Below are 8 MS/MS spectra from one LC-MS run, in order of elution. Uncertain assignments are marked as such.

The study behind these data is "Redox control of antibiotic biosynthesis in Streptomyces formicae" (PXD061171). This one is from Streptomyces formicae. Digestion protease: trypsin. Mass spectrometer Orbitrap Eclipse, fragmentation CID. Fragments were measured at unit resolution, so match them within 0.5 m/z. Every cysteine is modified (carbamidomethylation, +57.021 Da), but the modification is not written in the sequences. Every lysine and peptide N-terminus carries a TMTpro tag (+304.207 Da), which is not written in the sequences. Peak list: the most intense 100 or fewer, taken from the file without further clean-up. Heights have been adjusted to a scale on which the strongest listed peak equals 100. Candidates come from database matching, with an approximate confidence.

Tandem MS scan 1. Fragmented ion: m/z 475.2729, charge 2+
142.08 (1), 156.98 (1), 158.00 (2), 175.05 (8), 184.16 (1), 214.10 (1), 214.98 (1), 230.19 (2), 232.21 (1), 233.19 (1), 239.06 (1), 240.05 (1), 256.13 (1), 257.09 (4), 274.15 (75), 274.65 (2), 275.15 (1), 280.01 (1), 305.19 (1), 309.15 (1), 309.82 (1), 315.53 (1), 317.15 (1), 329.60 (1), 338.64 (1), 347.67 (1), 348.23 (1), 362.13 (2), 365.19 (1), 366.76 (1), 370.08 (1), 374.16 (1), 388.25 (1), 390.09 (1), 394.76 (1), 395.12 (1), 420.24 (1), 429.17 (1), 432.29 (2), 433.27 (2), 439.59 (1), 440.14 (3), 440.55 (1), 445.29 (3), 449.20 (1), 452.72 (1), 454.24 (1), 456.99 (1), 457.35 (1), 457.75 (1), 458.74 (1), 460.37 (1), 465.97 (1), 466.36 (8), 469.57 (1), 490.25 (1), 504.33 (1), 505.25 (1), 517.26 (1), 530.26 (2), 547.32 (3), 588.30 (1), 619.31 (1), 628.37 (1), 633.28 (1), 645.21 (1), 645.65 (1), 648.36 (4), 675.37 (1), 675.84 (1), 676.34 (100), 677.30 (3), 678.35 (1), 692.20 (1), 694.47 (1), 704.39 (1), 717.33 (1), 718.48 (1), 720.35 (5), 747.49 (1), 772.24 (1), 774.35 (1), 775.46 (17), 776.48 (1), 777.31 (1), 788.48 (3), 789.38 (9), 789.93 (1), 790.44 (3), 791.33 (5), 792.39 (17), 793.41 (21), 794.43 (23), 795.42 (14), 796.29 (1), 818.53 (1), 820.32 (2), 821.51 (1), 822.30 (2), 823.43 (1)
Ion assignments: 175.05 [y1 +R], 274.15 [y2 +V], 433.27 [b2 +GA], 547.32 [b4 +GG], 676.34 [b5 +E], 775.46 [b6 +V], 158.00 [y1-NH3], 257.09 [y2-NH3], 648.36 [a5], 466.36 [prec-H2O²⁺], 677.30 [b5 M+1], 776.48 [b6 M+1]
Best candidate: GAGGEVR (prob. 98%)

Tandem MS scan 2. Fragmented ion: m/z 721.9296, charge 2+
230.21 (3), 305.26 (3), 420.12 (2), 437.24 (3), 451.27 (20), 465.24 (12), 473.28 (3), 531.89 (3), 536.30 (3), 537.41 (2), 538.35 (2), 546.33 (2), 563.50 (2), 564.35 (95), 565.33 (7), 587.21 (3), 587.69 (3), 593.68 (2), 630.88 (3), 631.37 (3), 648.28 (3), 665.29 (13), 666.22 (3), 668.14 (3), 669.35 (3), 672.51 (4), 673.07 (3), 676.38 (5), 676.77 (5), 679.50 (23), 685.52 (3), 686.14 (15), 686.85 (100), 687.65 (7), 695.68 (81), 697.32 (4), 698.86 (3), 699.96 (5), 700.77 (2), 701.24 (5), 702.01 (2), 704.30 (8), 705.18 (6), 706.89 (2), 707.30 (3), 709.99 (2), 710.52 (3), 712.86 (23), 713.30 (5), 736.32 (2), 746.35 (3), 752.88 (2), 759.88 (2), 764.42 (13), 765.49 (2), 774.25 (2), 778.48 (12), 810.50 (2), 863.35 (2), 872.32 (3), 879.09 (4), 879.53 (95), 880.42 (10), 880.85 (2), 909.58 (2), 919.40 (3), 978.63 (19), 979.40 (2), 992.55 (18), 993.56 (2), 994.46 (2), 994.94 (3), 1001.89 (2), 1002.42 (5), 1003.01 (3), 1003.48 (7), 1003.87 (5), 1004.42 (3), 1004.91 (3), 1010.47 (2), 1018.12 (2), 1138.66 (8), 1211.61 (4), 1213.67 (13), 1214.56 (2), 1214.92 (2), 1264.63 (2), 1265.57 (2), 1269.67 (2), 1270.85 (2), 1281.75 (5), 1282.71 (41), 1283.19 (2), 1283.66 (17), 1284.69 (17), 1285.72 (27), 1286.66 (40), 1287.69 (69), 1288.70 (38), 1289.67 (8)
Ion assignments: 451.27 [y1 +K], 679.50 [y3 +DL], 778.48 [y4 +V], 879.53 [y5 +T], 978.63 [y6 +V], 465.24 [b1 +C], 665.29 [b3 +VT], 764.42 [b4 +V], 992.55 [b6 +DL], 546.33 [b2-H2O], 746.35 [b4-H2O], 437.24 [a1], 536.30 [a2], 564.35 [y2 or b2], 712.86 [prec-H2O²⁺], 666.22 [b3 M+1], 765.49 [b4 M+1], 880.42 [y5 M+1], 993.56 [b6 M+1]
Best candidate: CVTVDLK (prob. 99%)

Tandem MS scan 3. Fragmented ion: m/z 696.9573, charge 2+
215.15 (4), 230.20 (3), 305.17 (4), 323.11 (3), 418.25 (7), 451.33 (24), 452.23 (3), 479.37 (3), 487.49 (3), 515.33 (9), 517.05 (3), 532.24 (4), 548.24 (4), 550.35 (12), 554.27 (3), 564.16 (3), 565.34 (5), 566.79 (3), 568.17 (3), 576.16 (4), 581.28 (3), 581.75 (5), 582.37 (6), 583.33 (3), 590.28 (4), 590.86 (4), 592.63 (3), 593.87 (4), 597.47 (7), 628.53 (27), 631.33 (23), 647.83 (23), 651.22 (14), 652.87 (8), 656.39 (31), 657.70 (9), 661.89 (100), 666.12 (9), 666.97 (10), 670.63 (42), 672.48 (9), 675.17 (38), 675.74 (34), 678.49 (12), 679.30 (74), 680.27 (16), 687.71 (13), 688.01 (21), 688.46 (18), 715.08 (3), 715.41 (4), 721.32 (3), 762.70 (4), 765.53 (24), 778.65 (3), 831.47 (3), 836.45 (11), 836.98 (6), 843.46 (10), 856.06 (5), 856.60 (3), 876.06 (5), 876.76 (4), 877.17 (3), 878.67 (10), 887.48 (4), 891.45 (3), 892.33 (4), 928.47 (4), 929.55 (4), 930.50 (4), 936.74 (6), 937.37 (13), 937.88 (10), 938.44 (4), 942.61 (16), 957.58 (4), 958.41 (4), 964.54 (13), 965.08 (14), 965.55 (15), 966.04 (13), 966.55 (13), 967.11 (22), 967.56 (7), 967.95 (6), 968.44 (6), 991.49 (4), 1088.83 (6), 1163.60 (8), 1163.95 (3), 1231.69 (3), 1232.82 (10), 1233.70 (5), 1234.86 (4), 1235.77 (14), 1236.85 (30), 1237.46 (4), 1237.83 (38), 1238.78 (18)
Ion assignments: 451.33 [y1 +K], 550.35 [y2 +V], 678.49 [y3 +Q], 765.53 [y4 +S], 878.67 [y5 +L], 515.33 [b2 +PL], 628.53 [b3 +L], 715.41 [b4 +S], 843.46 [b5 +Q], 942.61 [b6 +V], 688.01 [prec-H2O²⁺], 452.23 [y1 M+1]
Best candidate: PLLSQVK (prob. 80%)

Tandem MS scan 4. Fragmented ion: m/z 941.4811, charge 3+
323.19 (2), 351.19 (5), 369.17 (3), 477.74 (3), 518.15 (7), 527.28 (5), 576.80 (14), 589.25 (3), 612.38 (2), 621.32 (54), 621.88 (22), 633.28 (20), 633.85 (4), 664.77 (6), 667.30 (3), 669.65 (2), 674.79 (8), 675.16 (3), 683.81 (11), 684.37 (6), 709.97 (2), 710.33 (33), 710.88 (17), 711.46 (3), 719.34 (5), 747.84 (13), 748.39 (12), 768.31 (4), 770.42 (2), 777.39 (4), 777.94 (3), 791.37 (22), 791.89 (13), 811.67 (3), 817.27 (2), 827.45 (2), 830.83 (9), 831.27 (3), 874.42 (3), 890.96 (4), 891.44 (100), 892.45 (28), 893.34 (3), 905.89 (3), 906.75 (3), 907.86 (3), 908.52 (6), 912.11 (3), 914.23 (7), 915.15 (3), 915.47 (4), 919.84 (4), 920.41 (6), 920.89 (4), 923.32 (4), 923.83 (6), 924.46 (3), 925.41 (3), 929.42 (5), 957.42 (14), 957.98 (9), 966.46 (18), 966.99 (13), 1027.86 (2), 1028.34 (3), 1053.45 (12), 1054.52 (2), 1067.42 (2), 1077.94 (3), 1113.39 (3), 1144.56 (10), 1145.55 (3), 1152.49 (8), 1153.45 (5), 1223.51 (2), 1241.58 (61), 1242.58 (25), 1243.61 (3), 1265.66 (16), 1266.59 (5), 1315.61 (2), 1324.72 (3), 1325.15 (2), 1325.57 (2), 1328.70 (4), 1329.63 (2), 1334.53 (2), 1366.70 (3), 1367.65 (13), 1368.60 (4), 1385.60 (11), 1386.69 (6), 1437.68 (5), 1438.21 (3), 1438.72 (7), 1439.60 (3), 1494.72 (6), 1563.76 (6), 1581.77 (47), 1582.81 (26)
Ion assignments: 891.44 [y8], 1144.56 [y11 +PGV], 1241.58 [y12 +P], 621.32 [y12²⁺], 1328.70 [y13 +S], 664.77 [y13²⁺], 1385.60 [y14 +G], 1053.45 [b7], 1152.49 [b8 +V], 576.80 [b8²⁺], 1265.66 [b9 +I], 633.28 [b9²⁺], 1366.70 [b10 +T], 683.81 [b10²⁺], 1437.68 [b11 +A], 1494.72 [b12 +G], 747.84 [b12²⁺], 1581.77 [b13 +S], 791.37 [b13²⁺], 966.46 [b17²⁺], 1324.72 [b24²⁺], 874.42 [y8-NH3], 1367.65 [y14-H2O], 1438.72 [y15-H2O], 1563.76 [b13-H2O], 830.83 [b14-H2O²⁺], 957.42 [b17-H2O²⁺], 710.33 [a4], 892.45 [y8 M+1], 1054.52 [b7 M+1], 1145.55 [y11 M+1], 1153.45 [b8 M+1], 1242.58 [y12 M+1], 1266.59 [b9 M+1], 1329.63 [y13 M+1], 1386.69 [y14 M+1], 1439.60 [y15-H2O M+1], 1582.81 [b13 M+1]
Best candidate: FNDGDTVVITAGSPPGVPGTTNM[Oxidation]VR (prob. 90%)

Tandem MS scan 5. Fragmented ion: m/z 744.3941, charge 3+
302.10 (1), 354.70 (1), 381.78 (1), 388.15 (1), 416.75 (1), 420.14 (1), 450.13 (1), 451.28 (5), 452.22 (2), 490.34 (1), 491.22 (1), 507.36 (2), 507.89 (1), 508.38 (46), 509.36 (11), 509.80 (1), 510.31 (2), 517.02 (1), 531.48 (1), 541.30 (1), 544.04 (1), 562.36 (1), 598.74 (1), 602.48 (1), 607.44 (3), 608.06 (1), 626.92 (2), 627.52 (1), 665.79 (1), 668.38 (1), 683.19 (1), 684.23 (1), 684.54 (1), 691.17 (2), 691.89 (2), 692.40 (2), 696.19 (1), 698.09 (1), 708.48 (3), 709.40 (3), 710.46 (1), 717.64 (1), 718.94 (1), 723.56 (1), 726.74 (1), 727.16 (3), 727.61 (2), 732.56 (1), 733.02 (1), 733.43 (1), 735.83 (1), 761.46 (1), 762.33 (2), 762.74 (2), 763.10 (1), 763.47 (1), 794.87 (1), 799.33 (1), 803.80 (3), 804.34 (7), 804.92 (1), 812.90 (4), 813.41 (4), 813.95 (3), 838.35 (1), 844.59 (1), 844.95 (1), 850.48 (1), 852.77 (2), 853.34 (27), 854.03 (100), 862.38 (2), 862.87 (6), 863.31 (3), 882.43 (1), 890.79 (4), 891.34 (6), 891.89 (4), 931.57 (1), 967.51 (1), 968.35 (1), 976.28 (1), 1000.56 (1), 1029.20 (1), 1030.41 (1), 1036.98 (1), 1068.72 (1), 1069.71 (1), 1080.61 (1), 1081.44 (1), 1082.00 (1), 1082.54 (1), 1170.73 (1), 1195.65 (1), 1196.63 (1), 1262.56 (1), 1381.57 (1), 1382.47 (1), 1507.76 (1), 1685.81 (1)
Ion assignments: 451.28 [y1 +K], 508.38 [y2 +G], 607.44 [y3 +V], 708.48 [y4 +T], 709.40 [b4], 727.16 [b11²⁺], 812.90 [b13²⁺ +AT], 692.40 [b4-NH3], 803.80 [b13-H2O²⁺], 853.34 [b14-H2O²⁺], 452.22 [y1 M+1], 509.36 [y2 M+1], 710.46 [b4 M+1]
Best candidate: DAAFEELDGEAATVGK (prob. 90%)

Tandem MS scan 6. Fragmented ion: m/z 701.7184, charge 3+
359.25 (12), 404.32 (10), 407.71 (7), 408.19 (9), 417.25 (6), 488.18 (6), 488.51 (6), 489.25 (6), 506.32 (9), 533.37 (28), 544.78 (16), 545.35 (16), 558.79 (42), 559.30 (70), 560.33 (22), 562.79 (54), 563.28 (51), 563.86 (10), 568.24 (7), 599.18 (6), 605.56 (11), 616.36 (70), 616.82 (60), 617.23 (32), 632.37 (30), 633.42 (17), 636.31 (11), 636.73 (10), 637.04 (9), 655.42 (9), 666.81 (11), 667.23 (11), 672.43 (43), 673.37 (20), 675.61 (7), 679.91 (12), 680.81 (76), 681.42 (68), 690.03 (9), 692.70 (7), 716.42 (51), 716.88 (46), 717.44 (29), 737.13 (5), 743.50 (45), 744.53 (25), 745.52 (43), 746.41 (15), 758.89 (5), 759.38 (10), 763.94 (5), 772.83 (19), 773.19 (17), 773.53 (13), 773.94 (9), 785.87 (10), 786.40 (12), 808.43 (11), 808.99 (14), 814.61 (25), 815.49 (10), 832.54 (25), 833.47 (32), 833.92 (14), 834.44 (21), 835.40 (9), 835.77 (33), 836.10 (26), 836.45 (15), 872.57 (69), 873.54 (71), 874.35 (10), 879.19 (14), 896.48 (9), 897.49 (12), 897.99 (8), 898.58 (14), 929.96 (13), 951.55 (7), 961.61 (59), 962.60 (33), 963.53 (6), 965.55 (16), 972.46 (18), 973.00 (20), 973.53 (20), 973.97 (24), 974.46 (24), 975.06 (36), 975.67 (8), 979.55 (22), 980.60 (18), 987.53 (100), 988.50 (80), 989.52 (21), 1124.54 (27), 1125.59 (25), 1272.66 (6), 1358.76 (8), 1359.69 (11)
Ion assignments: 359.25 [y3 +IAR], 488.18 [y4 +E], 559.30 [y5 +A], 672.43 [y6 +I], 743.50 [y7 +A], 872.57 [y8 +E], 987.53 [y9 +D], 1124.54 [y10 +H], 562.79 [y10²⁺], 636.31 [y11²⁺ +F], 1358.76 [y12 +S], 679.91 [y12²⁺], 786.40 [y14²⁺ +VI], 404.32 [b1 +V], 533.37 [b2 +E], 632.37 [b3 +V], 745.52 [b4 +I], 832.54 [b5 +S], 979.55 [b6 +F], 558.79 [b7²⁺ +H], 616.36 [b8²⁺ +D], 680.81 [b9²⁺ +E], 716.42 [b10²⁺ +A], 773.19 [b11²⁺ +I], 808.43 [b12²⁺ +A], 655.42 [y6-NH3], 961.61 [b6-H2O], 763.94 [b11-H2O²⁺], 951.55 [a6], 560.33 [y5 M+1], 673.37 [y6 M+1], 744.53 [y7 M+1], 746.41 [b4 M+1], 962.60 [b6-H2O M+1], 988.50 [y9 M+1]
Best candidate: VEVISFHDEAIAEIAR (prob. 99%)

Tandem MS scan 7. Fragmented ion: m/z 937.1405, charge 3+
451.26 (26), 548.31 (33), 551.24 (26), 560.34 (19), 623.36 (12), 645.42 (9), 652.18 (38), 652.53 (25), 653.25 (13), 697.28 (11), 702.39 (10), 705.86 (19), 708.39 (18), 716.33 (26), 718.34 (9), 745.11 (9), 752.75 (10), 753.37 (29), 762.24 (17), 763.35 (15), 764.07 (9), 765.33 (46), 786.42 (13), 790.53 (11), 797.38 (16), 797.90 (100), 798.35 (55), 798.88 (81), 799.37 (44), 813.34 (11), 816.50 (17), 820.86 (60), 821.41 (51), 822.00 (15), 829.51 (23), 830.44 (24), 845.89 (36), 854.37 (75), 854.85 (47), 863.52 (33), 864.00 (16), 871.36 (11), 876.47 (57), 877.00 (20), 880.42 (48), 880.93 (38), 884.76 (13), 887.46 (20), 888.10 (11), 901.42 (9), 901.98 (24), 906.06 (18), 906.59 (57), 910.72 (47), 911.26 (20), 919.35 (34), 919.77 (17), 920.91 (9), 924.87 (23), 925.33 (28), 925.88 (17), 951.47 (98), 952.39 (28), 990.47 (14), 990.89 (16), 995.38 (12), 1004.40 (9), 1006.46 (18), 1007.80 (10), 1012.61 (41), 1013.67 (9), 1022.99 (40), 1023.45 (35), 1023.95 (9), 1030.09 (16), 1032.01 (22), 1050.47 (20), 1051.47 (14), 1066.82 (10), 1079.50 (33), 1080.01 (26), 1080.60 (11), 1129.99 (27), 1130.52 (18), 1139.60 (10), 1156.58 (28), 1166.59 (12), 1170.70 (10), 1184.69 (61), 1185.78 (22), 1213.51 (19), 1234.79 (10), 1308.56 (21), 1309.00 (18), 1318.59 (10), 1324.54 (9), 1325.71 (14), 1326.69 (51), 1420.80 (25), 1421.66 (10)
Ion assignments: 551.24 [y4], 652.18 [y5 +T], 765.33 [y6 +I], 951.47 [y7 +W], 1050.47 [y8 +V], 1213.51 [y9 +Y], 813.34 [y13²⁺], 560.34 [b3 +AAL], 786.42 [b5 +PE], 1184.69 [b9], 705.86 [b11²⁺ +PE], 880.42 [b14²⁺ +DAY], 1022.99 [b16²⁺ +VW], 1079.50 [b17²⁺ +I], 1129.99 [b18²⁺ +T], 1012.61 [b7 or y17²⁺], 952.39 [y7 M+1], 1051.47 [y8 M+1], 1185.78 [b9 M+1]
Best candidate: AALPELLGDPEDAYVWITCDTR (prob. 90%)

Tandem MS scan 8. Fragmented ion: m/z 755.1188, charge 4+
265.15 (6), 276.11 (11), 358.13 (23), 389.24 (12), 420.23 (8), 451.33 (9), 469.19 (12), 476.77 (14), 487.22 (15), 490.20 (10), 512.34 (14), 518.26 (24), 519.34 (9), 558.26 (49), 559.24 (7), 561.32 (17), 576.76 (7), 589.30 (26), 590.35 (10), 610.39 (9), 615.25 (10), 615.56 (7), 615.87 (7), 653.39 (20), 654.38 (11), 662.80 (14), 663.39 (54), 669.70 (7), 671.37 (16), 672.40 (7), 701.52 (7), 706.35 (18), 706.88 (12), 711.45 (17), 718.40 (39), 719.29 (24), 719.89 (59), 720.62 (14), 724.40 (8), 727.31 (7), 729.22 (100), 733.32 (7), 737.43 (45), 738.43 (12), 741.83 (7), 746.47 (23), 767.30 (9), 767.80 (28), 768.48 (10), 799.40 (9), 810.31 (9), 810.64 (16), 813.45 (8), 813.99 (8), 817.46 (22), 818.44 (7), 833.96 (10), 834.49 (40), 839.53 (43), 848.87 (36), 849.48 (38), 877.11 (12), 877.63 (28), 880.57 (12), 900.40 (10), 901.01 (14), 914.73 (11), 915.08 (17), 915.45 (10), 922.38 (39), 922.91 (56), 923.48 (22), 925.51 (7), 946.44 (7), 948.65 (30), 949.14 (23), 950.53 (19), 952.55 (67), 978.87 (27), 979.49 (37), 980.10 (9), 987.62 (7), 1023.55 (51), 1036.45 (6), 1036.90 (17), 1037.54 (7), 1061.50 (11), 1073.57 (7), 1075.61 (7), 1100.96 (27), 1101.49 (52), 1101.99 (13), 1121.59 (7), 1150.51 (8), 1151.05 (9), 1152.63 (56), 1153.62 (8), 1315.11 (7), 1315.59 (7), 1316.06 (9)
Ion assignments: 276.11 [y2 +TR], 389.24 [y3 +L], 518.26 [y4 +E], 589.30 [y5 +A], 718.40 [y6 +E], 817.46 [y7 +V], 946.44 [y8 +E], 1061.50 [y9 +D], 706.35 [b9²⁺], 813.45 [b11²⁺ +VD], 848.87 [b12²⁺ +A], 922.91 [b13²⁺ +F], 978.87 [b14²⁺ +L], 1036.90 [b15²⁺ +D], 1101.49 [b16²⁺ +E], 1315.11 [b20²⁺], 799.40 [y7-H2O], 1150.51 [b17²⁺ or b7-NH3], 519.34 [y4 M+1], 590.35 [y5 M+1], 719.29 [y6 M+1], 818.44 [y7 M+1]
Best candidate: LREGYDEDEVDAFLDEVEAELTR (prob. 99%)